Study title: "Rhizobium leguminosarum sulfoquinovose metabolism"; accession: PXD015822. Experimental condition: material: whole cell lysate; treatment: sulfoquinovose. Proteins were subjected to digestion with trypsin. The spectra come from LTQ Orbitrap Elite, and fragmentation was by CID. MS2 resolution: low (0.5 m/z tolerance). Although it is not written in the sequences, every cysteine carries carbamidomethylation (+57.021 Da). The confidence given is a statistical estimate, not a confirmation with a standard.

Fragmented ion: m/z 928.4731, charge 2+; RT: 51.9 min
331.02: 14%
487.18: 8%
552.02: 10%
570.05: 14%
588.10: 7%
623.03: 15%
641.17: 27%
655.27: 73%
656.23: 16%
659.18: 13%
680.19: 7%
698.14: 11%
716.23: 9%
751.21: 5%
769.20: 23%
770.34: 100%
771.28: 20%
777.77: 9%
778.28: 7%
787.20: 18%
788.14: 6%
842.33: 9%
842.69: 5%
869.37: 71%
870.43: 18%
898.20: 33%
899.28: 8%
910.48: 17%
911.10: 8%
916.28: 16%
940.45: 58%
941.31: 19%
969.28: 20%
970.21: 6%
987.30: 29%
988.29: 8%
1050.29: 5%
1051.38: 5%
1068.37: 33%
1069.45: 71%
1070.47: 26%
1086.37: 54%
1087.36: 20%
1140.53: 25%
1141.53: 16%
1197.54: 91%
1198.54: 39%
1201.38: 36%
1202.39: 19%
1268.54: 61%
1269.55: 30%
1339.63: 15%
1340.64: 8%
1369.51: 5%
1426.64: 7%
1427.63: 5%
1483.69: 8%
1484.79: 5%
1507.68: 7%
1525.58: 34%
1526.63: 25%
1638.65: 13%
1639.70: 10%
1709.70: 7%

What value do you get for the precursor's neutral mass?
Neutral mass = 2 × (m/z − 1.00728) = 1854.932 Da.

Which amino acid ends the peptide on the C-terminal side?
Lysine, symbol K.

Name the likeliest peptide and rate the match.
  TAEAGSAAGAEAVDPAGVIAK | confident, 99%

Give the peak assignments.
331.02 y3
487.18 y5
570.05 b7-H2O
588.10 b7
641.17 b8-H2O
655.27 y7
656.23 y7 isotope
659.18 b8
698.14 b9-H2O
716.23 b9
769.20 b10-H2O
770.34 y8
771.28 y8 isotope
777.77 y18(2+)
787.20 b10
788.14 b10 isotope
842.33 y19(2+)
869.37 y9
870.43 y9 isotope
898.20 b11-H2O
916.28 b11
940.45 y10
941.31 y10 isotope
969.28 b12-H2O
970.21 b12-H2O isotope
987.30 b12
988.29 b12 isotope
1051.38 y11-H2O
1068.37 b13-H2O
1069.45 y11
1070.47 y11 isotope
1086.37 b13
1087.36 b13 isotope
1140.53 y12
1141.53 y12 isotope
1197.54 y13
1198.54 y13 isotope
1201.38 b14
1202.39 b14 isotope
1268.54 y14
1269.55 y14 isotope
1339.63 y15
1340.64 y15 isotope
1369.51 b16
1483.69 y17
1484.79 y17 isotope
1507.68 b18-H2O
1525.58 b18
1526.63 b18 isotope
1638.65 b19
1639.70 b19 isotope
1709.70 b20